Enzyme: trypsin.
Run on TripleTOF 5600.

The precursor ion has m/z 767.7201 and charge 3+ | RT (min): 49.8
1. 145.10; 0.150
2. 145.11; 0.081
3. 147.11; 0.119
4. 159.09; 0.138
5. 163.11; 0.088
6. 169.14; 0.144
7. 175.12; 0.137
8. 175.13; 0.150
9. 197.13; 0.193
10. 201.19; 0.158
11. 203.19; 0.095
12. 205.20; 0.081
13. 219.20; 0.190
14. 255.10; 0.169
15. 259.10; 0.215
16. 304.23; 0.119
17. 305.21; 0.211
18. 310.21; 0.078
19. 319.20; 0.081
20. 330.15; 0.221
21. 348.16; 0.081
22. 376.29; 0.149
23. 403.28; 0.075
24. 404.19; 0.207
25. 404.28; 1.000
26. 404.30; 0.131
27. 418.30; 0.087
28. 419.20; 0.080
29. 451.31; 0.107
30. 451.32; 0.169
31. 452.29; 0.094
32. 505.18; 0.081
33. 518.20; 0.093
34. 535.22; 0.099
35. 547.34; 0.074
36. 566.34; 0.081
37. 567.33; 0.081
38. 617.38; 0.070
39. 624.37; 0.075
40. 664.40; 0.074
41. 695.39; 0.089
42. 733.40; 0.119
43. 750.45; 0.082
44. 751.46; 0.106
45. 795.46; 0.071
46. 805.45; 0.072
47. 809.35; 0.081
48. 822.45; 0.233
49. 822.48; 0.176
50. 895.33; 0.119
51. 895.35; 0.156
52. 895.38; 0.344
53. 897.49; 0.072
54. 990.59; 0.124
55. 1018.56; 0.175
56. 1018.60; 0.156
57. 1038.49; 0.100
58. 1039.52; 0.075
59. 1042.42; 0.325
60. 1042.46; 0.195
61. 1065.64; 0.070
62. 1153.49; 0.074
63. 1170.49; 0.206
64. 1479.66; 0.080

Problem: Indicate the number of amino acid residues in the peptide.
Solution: It contains 18 residues.

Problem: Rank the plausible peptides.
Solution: [iTRAQ8plex]-VPYSAPVIQFSSWMGGDR
Assignment confidence: 0.99

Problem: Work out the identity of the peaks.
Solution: 159.09 is imm W | 175.12 is y1 | 376.29 is a1 | 404.19 is y4 | 404.28 is b1 | 518.20 is y5-NH3 | 535.22 is y5 | 664.40 is b3 | 822.48 is b5 | 895.38 is y8 | 990.59 is a7 | 1018.60 is b7 | 1042.42 is y9 | 1153.49 is y10-NH3 | 1170.49 is y10